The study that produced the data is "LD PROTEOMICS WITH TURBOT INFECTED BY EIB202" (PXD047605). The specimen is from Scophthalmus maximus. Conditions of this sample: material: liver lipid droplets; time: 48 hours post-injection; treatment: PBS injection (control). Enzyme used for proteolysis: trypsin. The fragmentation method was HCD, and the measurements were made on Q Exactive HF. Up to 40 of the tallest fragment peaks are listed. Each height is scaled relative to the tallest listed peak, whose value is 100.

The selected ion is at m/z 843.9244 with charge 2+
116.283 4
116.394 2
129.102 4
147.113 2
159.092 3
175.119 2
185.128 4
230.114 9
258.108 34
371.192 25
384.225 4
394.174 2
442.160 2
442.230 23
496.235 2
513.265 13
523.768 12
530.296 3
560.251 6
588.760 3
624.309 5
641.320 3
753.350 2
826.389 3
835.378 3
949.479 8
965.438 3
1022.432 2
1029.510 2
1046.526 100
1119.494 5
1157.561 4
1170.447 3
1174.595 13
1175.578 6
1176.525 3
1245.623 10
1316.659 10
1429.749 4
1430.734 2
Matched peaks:
  175.119 y_1
  624.309 y_6
  753.350 y_7
  949.479 y_9
  1046.526 y_10
  523.768 y_10^2+
  1174.595 y_11
  1245.623 y_12
  1316.659 y_13
  1429.749 y_14
  258.108 b_2
  371.192 b_3
  442.230 b_4
  513.265 b_5
  641.320 b_6
  1029.510 y_10-NH3
  1157.561 y_11-NH3
  230.114 a_2
  185.128 int. IA
  384.225 int. IAAQ
Potential peptides: {"[Carbamidomethyl]-AEIAAQPPVEGSYAAR": "moderate, 70%", "none of these": "very low, 30%"}
Measured neutral mass: 1685.834 Da